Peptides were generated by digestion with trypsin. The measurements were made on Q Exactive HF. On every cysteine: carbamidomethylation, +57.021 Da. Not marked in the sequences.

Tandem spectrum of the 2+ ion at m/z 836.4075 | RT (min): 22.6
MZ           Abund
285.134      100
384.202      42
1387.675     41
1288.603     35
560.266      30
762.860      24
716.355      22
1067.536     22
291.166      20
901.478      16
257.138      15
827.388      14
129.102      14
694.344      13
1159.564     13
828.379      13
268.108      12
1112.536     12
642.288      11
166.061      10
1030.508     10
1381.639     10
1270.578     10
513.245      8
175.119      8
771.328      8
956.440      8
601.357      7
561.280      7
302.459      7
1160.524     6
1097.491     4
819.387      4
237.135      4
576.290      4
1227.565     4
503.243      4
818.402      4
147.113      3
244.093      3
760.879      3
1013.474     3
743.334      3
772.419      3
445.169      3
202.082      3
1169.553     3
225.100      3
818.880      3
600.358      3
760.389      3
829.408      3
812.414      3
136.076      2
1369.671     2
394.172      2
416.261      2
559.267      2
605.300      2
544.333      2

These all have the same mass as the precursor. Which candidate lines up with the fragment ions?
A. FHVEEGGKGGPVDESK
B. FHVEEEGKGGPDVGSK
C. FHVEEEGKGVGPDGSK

C
Compare the matched b and y ions: 11 for A, 18 for B and 22 for C.

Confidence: good, 90%
Interpreted peaks: 129.102: y1-H2O+, 147.113: y1+, 237.135: internal-HV, 257.138: a2+, 285.134: b2+, 291.166: y3+, 384.202: b3+, 503.243: y5+, 513.245: b4+, 560.266: y6+, 642.288: b5+, 694.344: y14++, 716.355: y8+, 743.334: a6+, 762.860: y15++, 771.328: b6+, 827.388: parent-H2O++, 901.478: y10+, 956.440: b8+, 1013.474: b9+, 1030.508: y11+, 1112.536: b10+, 1159.564: y12+, 1169.553: b11+, 1270.578: y13-H2O+, 1288.603: y13+, 1369.671: y14-H2O+, 1381.639: b13+, 1387.675: y14+